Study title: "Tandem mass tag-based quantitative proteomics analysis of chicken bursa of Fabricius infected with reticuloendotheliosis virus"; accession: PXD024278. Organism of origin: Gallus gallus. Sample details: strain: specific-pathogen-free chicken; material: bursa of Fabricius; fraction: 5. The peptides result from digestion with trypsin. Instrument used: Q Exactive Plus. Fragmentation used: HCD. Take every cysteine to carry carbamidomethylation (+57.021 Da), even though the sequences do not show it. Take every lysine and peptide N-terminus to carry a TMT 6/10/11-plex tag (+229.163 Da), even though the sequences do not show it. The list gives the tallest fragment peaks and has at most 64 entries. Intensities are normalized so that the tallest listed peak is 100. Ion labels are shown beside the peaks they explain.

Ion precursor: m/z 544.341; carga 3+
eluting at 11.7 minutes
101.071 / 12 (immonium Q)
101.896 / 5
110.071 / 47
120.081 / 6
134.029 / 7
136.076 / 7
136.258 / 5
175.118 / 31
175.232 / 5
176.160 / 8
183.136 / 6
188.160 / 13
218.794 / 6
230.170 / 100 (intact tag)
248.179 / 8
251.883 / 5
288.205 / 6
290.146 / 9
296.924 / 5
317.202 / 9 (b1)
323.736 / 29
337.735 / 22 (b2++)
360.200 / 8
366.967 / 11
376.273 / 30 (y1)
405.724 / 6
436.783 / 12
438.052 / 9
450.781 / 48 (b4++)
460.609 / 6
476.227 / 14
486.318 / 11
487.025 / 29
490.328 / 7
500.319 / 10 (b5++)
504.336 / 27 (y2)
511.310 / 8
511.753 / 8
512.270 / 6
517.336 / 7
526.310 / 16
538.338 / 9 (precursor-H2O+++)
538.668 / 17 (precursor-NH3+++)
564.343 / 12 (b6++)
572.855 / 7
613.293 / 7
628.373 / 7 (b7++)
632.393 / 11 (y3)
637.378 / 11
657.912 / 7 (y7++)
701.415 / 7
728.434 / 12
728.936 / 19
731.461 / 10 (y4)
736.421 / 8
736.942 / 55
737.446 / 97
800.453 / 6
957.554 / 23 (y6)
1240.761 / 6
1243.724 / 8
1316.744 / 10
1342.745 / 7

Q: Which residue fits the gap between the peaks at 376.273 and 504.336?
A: They sit 128.063 apart, and that matches glutamine (Q) (residue mass 128.059).

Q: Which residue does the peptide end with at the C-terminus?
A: That is lysine (K).

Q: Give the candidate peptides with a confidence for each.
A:
1. SKPEVQQK | high, 99%

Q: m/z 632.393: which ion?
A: m/z 632.393 is y3: the last 3 residues (QQK), charge 1+.